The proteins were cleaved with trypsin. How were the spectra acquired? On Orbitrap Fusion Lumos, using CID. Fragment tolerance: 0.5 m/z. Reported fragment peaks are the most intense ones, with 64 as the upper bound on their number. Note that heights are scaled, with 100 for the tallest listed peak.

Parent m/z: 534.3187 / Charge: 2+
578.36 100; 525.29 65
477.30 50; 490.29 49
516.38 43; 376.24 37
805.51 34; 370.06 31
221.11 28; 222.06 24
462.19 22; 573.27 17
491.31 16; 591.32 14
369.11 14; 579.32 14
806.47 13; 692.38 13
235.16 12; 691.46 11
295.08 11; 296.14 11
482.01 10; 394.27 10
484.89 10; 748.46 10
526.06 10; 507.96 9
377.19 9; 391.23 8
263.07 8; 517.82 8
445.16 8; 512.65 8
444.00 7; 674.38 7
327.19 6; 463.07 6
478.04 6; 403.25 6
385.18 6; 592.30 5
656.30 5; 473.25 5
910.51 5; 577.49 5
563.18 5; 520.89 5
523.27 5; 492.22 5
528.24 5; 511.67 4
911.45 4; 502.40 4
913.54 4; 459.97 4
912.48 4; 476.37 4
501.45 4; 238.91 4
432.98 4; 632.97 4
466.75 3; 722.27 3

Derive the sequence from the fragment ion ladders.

Given a precursor m/z of 534.3187 and a charge of 2+, the neutral mass equals 1066.623 Da.

Start at 19.018 (water plus a proton) and follow the y series from the C-terminus:
y1 376.24: +357.22 = K(+229.16)
y2 477.30: +101.06 = T
y3 578.36: +101.06 = T
y4 691.46: +113.10 = L/I
y5 748.46: +57.00 = G
y6 805.51: +57.05 = G
Step from the last y ion to MH+: 262.12 = perhaps D + F, or D + M(+15.99), or M + M, or V + Y (order unknown)

Reading the b ions from the N-terminus, with a proton (1.007) as the start:
b2 263.07: +262.06 = perhaps D + F, or D + M(+15.99), or M + M, or V + Y (order unknown)
b? 377.19: +114.12 = a gap consistent with N, or G + G
b? 490.29: +113.10 = L/I
b? 591.32: +101.03 = T
b? 692.38: +101.06 = T
Mass difference, last b ion to MH+ minus H2O: 357.24 = K(+229.16)

From these steps alone: <262.06>GGLTTK[+229.1629]. L = Leu or Ile.

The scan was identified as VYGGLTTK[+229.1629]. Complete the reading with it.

262.06 Da is VY, whose residues add up to 262.132.
Total: 1066.623 Da calculated, 1066.623 Da from the precursor.

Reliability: confident, 99%
Peak assignments:
578.36: y3
525.29: parent-18(2+)
477.30: y2
490.29: b5
376.24: y1
805.51: y6
573.27: b6-18
491.31: b5 isotope
591.32: b6
579.32: y3 isotope
806.47: y6 isotope
692.38: b7
235.16: a2
691.46: y4
394.27: y6-18(2+)
484.89: y7(2+)
748.46: y5
377.19: b4
263.07: b2
403.25: y6(2+)
592.30: b6 isotope